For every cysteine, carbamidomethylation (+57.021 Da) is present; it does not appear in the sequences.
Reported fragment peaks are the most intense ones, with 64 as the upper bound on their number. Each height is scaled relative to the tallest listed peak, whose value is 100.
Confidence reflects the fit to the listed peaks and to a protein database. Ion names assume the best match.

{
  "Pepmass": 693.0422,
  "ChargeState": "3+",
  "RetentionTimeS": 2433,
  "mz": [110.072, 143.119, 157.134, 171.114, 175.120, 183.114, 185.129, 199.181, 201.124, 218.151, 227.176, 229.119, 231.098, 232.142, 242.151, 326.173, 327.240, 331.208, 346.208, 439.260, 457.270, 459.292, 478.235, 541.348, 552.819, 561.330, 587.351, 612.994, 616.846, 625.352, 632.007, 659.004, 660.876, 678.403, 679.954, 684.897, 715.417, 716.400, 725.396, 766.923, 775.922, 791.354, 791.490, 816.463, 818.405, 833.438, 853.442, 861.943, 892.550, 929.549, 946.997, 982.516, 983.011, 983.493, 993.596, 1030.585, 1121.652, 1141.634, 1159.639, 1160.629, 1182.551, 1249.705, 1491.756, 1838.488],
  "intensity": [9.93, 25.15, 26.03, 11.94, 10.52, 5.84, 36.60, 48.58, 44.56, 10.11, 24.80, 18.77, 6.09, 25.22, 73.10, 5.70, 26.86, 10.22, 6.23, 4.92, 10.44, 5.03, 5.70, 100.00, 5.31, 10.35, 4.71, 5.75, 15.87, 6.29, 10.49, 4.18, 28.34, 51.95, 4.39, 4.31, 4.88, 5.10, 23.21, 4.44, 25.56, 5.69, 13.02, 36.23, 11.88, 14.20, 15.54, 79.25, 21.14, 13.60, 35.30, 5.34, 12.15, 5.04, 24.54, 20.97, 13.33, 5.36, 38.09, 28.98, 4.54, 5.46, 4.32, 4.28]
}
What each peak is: 110.072 immonium H, 143.119 int(GL-CO), 157.134 a2+, 171.114 int(GL), 175.120 y1+, 185.129 b2+, 231.098 int(TE), 232.142 y2+, 242.151 b3+, 331.208 y3+, 541.348 y5+, 552.819 y10-NH3++, 561.330 y10++, 616.846 y11-NH3++, 625.352 y11++, 660.876 y12++, 678.403 y6+, 716.400 y13-H2O++, 725.396 y13++, 766.923 y14-H2O++, 775.922 y14++, 791.490 y7+, 833.438 y15++, 853.442 y16-NH3++, 861.943 y16++, 892.550 y8+, 946.997 y18++, 982.516 y19++, 983.011 y19++ 13C, 993.596 y9+, 1121.652 y10+, 1249.705 y11+
Sequence: LAGLGDTEAQQTTLHPLVGR
Confidence: very high, 99%
Calculated monoisotopic mass: 2076.0964 Da
Share of listed intensity explained: 63%
Bonds covered: 18 of 19
From protein: Alpha-sarcoglycan (SGCA, Q16586)
Location: 15-34
Order taken from the database: P16-L17

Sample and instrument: In terms of species, the sample is from Homo sapiens. Ions fragmented via HCD.